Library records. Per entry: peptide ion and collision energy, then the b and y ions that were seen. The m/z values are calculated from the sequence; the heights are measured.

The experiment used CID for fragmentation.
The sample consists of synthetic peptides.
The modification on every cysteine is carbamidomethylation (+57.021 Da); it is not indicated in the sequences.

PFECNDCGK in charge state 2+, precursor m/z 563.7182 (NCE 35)
204.134[3%] (y2)
240.100[1%] (y4^2)
245.128[20%] (b2)
364.165[40%] (y3)
374.171[12%] (b3)
377.136[1%] (y6^2)
441.658[2%] (y7^2)
479.192[7%] (y4)
515.192[11%] (y8^2)
534.202[8%] (b4)
593.235[12%] (y5)
648.245[2%] (b5)
753.265[35%] (y6)
763.272[33%] (b6)
882.308[100%] (y7)
923.302[2%] (b7)
980.324[4%] (b8)
1029.376[25%] (y8)

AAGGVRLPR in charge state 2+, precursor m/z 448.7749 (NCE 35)
143.081[39%] (b2)
175.119[65%] (y1)
200.103[12%] (b3)
257.124[35%] (b4)
271.182[8%] (y4^2)
272.172[93%] (y2)
313.193[2%] (b7^2)
320.716[13%] (y5^2)
349.227[23%] (y6^2)
356.193[24%] (b5)
361.719[6%] (b8^2)
377.738[79%] (y7^2)
385.256[100%] (y3)
413.256[57%] (y8^2)
512.294[77%] (b6)
541.357[13%] (y4)
625.378[61%] (b7)
640.425[3%] (y5)
697.447[4%] (y6)
722.431[47%] (b8)
754.468[12%] (y7)
825.505[2%] (y8)

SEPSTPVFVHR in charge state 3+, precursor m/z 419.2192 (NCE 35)
156.593[1%] (y2^2)
175.119[1%] (y1)
217.082[16%] (b2)
279.661[1%] (y4^2)
312.178[1%] (y2)
314.135[1%] (b3)
329.195[1%] (y5^2)
377.722[1%] (y6^2)
401.167[1%] (b4)
411.246[1%] (y3)
428.245[1%] (y7^2)
471.761[1%] (y8^2)
502.214[1%] (b5)
520.288[100%] (y9^2)
541.269[1%] (b10^2)
558.315[1%] (y4)
584.809[1%] (y10^2)
599.267[1%] (b6)
657.383[1%] (y5)
698.336[1%] (b7)
754.436[1%] (y6)
845.404[1%] (b8)
855.484[1%] (y7)

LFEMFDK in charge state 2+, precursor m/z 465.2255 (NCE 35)
147.113[1%] (y1)
261.160[32%] (b2)
262.140[5%] (y2)
390.202[6%] (b3)
408.683[1%] (y6^2)
409.208[5%] (y3)
521.243[2%] (b4)
540.249[14%] (y4)
668.311[2%] (b5)
669.291[100%] (y5)
783.338[3%] (b6)
816.360[14%] (y6)